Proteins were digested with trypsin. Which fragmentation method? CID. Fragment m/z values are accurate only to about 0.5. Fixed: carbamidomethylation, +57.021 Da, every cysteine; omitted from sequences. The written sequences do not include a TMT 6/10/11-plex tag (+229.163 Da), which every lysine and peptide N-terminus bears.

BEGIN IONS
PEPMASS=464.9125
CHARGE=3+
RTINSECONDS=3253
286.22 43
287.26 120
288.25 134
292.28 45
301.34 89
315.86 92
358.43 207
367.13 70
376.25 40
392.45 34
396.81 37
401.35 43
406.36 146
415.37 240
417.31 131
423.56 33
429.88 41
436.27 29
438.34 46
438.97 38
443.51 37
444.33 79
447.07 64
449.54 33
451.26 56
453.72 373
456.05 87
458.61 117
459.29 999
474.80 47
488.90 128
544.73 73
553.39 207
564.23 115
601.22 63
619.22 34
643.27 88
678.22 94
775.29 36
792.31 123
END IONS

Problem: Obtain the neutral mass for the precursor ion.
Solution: Computed: 1391.716 Da. Method: (m/z − 1.00728) × 3.

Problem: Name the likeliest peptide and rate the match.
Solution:
  HSFNNFELR, 99%

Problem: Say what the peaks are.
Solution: {"415.37": "b5++", "553.39": "b7++", "358.43": "b4++", "406.36": "b5-H2O++", "288.25": "y2", "417.31": "y3", "488.90": "b6++", "792.31": "y6", "564.23": "y4", "678.22": "y5", "301.34": "b3++", "367.13": "b1", "601.22": "b3", "396.81": "y6++", "775.29": "y6-NH3", "436.27": "b2-H2O"}